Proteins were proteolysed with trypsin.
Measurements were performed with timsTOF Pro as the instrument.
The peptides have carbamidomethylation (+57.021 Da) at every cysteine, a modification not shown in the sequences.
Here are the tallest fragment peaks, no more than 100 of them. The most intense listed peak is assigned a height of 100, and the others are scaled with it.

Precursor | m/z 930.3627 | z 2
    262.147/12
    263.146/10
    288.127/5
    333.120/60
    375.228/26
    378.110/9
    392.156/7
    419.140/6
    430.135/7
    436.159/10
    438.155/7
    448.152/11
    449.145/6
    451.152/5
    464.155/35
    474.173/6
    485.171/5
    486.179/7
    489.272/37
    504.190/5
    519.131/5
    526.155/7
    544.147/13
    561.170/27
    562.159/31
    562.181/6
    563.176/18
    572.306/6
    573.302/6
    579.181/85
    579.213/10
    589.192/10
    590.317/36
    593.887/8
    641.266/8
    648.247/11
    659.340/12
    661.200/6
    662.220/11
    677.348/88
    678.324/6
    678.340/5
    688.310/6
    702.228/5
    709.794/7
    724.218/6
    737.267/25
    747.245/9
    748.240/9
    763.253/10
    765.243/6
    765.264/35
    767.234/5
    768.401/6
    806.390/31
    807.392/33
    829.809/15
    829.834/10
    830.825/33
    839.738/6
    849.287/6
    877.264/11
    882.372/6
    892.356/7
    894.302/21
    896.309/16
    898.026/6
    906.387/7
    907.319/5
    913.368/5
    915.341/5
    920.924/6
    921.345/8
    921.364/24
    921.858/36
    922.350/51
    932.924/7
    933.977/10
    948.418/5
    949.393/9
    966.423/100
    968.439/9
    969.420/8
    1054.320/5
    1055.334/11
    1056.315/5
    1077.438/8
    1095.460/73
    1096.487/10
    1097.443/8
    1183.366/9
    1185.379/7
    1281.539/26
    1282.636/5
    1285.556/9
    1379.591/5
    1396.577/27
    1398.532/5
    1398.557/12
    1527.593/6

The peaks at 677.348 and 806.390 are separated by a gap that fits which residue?
The gap is 129.042, which matches glutamate (E), residue mass 129.043.

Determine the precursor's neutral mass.
(m/z − 1.00728) × 2 = 1858.711 Da.

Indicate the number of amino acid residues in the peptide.
15 residues long.

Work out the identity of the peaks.
262.147 (y2), 333.120 (b3), 375.228 (y3), 378.110 (int MMD), 464.155 (b4), 489.272 (y4), 561.170 (b5-18), 562.159 (b5-17), 572.306 (y5-18), 573.302 (y5-17), 579.181 (b5), 590.317 (y5), 641.266 (y10^2+), 659.340 (y6-18), 677.348 (y6), 737.267 (a6), 747.245 (b6-18), 748.240 (b6-17), 765.264 (b6), 806.390 (y7), 829.834 (y13^2+), 877.264 (b7-17), 894.302 (b7), 921.364 (precursor-18^2+), 921.858 (precursor-17^2+), 948.418 (y8-18), 949.393 (y8-17), 966.423 (y8), 1054.320 (b8), 1077.438 (y9-18), 1095.460 (y9), 1183.366 (b9), 1281.539 (y10), 1396.577 (y11), 1527.593 (y12)

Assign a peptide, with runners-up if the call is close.
1. SNMMDWECESTNISR: 0.99

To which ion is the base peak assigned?
You are looking at y8 at m/z 966.423, which corresponds to the last 8 residues (CESTNISR), charge 1+.

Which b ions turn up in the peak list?
b3, b4, b5, b6, b7, b8 and b9.

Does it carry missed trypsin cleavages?
Zero.